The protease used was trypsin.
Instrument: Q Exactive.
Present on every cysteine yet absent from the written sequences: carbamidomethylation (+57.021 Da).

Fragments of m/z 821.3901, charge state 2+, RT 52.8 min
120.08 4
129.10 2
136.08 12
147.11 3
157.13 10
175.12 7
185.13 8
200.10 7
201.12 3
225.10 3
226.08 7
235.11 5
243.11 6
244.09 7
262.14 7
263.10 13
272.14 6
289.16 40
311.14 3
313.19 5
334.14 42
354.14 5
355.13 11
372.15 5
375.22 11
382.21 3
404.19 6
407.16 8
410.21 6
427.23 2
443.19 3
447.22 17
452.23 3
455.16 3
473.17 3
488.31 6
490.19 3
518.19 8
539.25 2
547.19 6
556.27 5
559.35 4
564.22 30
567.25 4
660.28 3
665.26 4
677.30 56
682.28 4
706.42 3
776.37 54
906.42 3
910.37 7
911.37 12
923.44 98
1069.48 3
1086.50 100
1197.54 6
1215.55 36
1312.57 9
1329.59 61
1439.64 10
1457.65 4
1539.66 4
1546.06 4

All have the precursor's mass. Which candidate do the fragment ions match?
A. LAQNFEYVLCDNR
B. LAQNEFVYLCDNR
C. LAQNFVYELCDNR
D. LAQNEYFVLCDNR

LAQNEYFVLCDNR (D).

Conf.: 0.99
Peak annotations: 120.08 [imm(F)], 136.08 [imm(Y)], 157.13 [a2], 175.12 [y1], 185.13 [b2], 200.10 [int(AQ)], 226.08 [int(NE-H2O)], 243.11 [int(QN)], 244.09 [int(NE)], 272.14 [y2-NH3], 289.16 [y2], 311.14 [int(YF)], 313.19 [b3], 354.14 [int(QNE-H2O)], 372.15 [int(QNE)], 404.19 [y3], 407.16 [int(NEY)], 410.21 [b4-NH3], 427.23 [b4], 443.19 [int(AQNE)], 539.25 [b5-NH3], 547.19 [y4-NH3], 556.27 [b5], 564.22 [y4], 660.28 [y5-NH3], 677.30 [y5], 776.37 [y6], 906.42 [y7-NH3], 923.44 [y7], 1069.48 [y8-NH3], 1086.50 [y8], 1197.54 [y9-H2O], 1215.55 [y9], 1312.57 [y10-NH3], 1329.59 [y10], 1439.64 [y11-H2O], 1457.65 [y11]